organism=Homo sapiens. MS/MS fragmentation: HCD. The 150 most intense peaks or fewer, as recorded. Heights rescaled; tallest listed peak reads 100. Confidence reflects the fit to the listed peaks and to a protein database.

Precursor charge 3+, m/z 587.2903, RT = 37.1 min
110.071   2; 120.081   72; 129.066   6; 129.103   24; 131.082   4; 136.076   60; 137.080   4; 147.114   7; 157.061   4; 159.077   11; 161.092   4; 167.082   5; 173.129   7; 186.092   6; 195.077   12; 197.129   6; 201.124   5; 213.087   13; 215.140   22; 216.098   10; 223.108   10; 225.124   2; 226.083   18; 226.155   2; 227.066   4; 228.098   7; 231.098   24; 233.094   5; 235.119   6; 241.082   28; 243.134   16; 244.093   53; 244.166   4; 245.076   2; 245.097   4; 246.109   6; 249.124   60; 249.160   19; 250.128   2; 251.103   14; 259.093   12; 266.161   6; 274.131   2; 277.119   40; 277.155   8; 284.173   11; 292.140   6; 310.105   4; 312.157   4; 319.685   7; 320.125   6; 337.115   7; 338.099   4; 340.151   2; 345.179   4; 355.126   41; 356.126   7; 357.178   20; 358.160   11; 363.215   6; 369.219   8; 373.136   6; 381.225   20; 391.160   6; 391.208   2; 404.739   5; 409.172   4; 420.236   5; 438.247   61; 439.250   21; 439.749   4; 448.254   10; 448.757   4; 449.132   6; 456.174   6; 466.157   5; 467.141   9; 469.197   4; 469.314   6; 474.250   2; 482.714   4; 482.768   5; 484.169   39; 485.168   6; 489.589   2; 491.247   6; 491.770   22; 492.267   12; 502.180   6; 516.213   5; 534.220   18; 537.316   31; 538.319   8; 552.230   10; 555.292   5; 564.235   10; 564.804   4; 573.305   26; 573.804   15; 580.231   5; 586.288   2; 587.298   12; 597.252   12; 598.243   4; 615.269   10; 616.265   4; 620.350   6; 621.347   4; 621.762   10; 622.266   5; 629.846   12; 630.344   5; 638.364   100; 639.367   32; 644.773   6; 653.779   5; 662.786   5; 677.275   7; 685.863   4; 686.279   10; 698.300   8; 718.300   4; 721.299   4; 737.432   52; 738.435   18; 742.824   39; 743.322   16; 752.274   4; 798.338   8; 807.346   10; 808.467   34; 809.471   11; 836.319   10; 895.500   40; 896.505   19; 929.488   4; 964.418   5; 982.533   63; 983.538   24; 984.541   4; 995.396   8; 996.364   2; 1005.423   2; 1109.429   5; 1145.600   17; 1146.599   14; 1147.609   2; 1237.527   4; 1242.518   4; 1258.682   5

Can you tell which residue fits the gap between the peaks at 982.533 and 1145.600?
Here the gap is 163.067, a match for tyrosine (Y) with its residue mass of 163.063.

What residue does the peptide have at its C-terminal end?
Lysine, K.

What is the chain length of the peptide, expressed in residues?
16 amino acid residues.

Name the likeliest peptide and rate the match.
EENELYSSAVTVGPHK
Certainty: 99%
Next best: none

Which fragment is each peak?
147.114	y1
284.173	y2
381.225	y3
438.247	y4
537.316	y5
638.364	y6
319.685	y6²⁺
737.432	y7
369.219	y7²⁺
808.467	y8
404.739	y8²⁺
895.500	y9
448.254	y9²⁺
982.533	y10
491.770	y10²⁺
1145.600	y11
573.305	y11²⁺
1258.682	y12
629.846	y12²⁺
259.093	b2
373.136	b3
502.180	b4
615.269	b5
129.103	y1-H2O
266.161	y2-H2O
363.215	y3-H2O
420.236	y4-H2O
620.350	y6-H2O
482.768	y10-H2O²⁺
241.082	b2-H2O
355.126	b3-H2O
484.169	b4-H2O
597.252	b5-H2O
598.243	b5-NH3
1005.423	b9-H2O
231.098	a2
131.082	internal-SA-CO
159.077	internal-SA
173.129	internal-VT-CO
201.124	internal-VT
215.140	internal-EL-CO
216.098	internal-EN-CO
223.108	internal-YS-CO
225.124	internal-EL-H2O
226.083	internal-EN-H2O
228.098	internal-SSA-H2O
233.094	internal-YS-H2O
235.119	internal-PH
243.134	internal-EL
244.093	internal-EN
246.109	internal-SSA
249.160	internal-LY-CO
251.103	internal-YS
277.155	internal-LY
292.140	internal-GPH
345.179	internal-SSAV
357.178	internal-NEL
391.208	internal-VGPH
409.172	internal-YSSA
110.071	Imm-H
136.076	Imm-Y
137.080	Imm-Y isotope
245.097	internal-EN isotope
356.126	b3-H2O isotope
439.250	y4 isotope
448.757	y9²⁺ isotope
485.168	b4-H2O isotope
538.319	y5 isotope
573.804	y11²⁺ isotope
630.344	y12²⁺ isotope
639.367	y6 isotope
738.435	y7 isotope
809.471	y8 isotope
896.505	y9 isotope
983.538	y10 isotope
984.541	y10 2nd isotope
1146.599	y11 isotope
1147.609	y11 2nd isotope

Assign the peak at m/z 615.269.
m/z 615.269 is due to b5, that is, the first 5 residues (EENEL), charge 1+.

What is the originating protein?
Docking protein 2 (DOK2, O60496), residues 134 to 149.

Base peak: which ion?
The signal at m/z 638.364 is annotated y6: the last 6 residues (TVGPHK), charge 1+.

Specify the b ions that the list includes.
b2, b3, b4 and b5.